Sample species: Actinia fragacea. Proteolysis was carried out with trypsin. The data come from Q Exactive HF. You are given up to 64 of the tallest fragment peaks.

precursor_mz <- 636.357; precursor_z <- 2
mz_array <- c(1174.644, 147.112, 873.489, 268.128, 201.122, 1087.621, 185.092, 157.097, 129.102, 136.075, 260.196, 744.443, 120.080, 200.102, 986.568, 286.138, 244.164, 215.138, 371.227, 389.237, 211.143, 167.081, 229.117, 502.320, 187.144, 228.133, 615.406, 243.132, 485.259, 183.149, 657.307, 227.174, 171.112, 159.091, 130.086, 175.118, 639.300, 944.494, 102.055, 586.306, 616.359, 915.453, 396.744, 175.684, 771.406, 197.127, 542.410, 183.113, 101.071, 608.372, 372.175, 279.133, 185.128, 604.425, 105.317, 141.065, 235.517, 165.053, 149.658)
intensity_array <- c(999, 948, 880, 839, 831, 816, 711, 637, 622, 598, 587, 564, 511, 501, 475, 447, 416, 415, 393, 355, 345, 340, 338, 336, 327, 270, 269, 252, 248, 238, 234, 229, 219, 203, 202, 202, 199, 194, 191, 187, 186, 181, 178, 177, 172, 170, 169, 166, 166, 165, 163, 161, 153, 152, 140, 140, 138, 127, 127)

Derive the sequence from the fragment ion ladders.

Precursor m/z = 636.357, charge = 2+, neutral mass = 1270.699 Da.

The y ladder begins at 19.018 (water plus a proton) and is read from the C-terminus:
y1 147.112: +128.094 = K
y2 260.196: +113.084 = L/I
y3 389.237: +129.041 = E
y4 502.320: +113.083 = L/I
y5 615.406: +113.086 = L/I
y6 744.443: +129.037 = E
y7 873.489: +129.046 = E
y8 986.568: +113.079 = L/I
y9 1087.621: +101.053 = T
y10 1174.644: +87.023 = S
How far from the last y ion to MH+? 97.06 = P

The b ladder begins at 1.007 (a proton) and is read from the N-terminus:
b2 185.092: +184.085 = a mass that would fit P + S
b3 286.138: +101.046 = T
b? 657.307: +371.169 = a stretch that the mass alone does not identify

The matching sequence is PSTLEELLELK, which has a calculated mass of 1270.702 Da. The steps do not tell L from I, so the letters chosen there are not shown by the ladders.

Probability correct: 0.99
Identified fragments:
147.112 → y1
260.196 → y2
389.237 → y3
502.320 → y4
615.406 → y5
744.443 → y6
873.489 → y7
986.568 → y8
1087.621 → y9
1174.644 → y10
185.092 → b2
286.138 → b3
657.307 → b6
129.102 → y1-H2O
130.086 → y1-NH3
371.227 → y3-H2O
167.081 → b2-H2O
268.128 → b3-H2O
639.300 → b6-H2O
157.097 → a2
187.144 → int. TL-CO
197.127 → int. TL-H2O
215.138 → int. TL
227.174 → int. LL
243.132 → int. LE
372.175 → int. LEE
485.259 → int. LEEL
102.055 → imm E